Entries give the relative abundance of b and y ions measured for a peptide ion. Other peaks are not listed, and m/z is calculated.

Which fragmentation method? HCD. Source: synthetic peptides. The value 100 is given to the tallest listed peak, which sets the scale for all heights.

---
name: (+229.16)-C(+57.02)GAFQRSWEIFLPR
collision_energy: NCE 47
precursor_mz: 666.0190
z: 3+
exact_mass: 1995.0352
m_z: [175.119,272.172,323.208,385.256,390.201,447.222,475.247,518.259,518.763,532.324,611.803,645.408,665.328,676.324,732.866,774.451,793.386,806.401,960.530,1047.562,1351.641]
I: [90,76,1,18,41,49,14,100,10,26,16,30,26,79,11,15,18,5,9,14,2]
label: ["y(1)","y(2)","y(5)++","y(3)","b(1)","b(2)","b(6)++","b(3)","b(7)++","y(4)","b(8)++","y(5)","b(4)","b(9)++","b(10)++","y(6)","b(5)","b(11)++","y(7)","y(8)","b(9)"]

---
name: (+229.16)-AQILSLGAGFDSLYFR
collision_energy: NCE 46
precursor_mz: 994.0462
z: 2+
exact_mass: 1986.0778
m_z: [175.119,301.207,322.187,429.266,485.251,542.350,598.335,655.434,685.367,742.466,800.394,855.550,912.572,983.609,1004.484,1040.630,1132.542,1245.626,1332.658,1445.742]
I: [34,72,7,100,6,36,4,22,32,20,1,3,7,3,1,4,2,1,2,1]
label: ["y(1)","b(1)","y(2)","b(2)","y(3)","b(3)","y(4)","b(4)","y(5)","b(5)","y(6)","b(6)","b(7)","b(8)","y(8)","b(9)","y(10)","y(11)","y(12)","y(13)"]

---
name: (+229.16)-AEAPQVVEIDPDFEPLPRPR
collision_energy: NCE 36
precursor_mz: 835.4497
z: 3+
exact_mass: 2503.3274
m_z: [175.119,263.166,272.172,301.207,368.235,430.250,432.756,501.287,506.290,525.326,563.804,598.340,612.330,638.410,669.844,726.398,735.462,825.467,864.505,924.535,1002.531,1011.573,1038.050,1053.578,1126.600,1166.662,1223.653,1281.689,1338.680,1493.769]
I: [3,4,5,4,29,13,2,28,39,7,2,2,100,1,1,32,17,20,2,9,1,5,1,11,2,3,15,21,1,2]
label: ["y(1)","y(4)++","y(2)","b(1)","y(6)++","b(2)","y(7)++","b(3)","y(8)++","y(4)","y(9)++","b(4)","y(10)++","y(5)","y(11)++","b(5)","y(6)","b(6)","y(7)","b(7)","y(17)++","y(8)","y(18)++","b(8)","y(9)","b(9)","y(10)","b(10)","y(11)","b(12)"]